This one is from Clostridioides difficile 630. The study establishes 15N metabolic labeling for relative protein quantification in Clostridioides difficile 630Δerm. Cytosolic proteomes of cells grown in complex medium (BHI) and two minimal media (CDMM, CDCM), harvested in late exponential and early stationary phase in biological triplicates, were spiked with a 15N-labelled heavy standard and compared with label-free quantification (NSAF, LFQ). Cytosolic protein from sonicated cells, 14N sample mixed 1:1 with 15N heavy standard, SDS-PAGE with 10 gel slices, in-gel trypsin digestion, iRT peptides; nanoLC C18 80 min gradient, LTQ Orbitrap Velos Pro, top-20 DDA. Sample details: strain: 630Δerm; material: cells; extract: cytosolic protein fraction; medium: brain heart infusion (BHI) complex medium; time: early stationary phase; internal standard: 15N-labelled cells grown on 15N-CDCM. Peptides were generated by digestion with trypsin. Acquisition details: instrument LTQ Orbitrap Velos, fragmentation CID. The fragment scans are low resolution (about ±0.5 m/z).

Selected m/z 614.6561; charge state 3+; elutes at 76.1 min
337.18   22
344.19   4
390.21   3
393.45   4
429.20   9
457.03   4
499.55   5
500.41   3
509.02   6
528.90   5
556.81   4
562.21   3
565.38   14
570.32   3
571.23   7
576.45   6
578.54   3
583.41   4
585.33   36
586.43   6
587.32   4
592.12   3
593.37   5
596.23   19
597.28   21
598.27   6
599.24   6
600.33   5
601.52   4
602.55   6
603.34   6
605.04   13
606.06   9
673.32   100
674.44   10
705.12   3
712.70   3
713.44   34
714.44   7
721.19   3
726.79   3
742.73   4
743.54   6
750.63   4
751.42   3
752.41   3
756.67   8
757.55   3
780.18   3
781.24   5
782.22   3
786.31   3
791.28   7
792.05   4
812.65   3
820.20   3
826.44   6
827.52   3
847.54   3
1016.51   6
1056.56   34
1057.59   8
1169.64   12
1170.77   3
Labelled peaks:
ion	m/z
y6++	337.18
b3+	390.21
y4-H2O+	429.20
y10++	565.38
b10++	585.33
y6+	673.32
y6+ isotope	674.44
b6+	713.44
b6+ isotope	714.44
y7+	786.31
b7+	826.44
b7+ isotope	827.52
y9+	1016.51
b9+	1056.56
b9+ isotope	1057.59
b10+	1169.64
b10+ isotope	1170.77
Best match: LFEPLILDDIPENEGK - 50% or LFEPLILDDLPENEGK - 50%
Precursor neutral mass: 1840.946 Da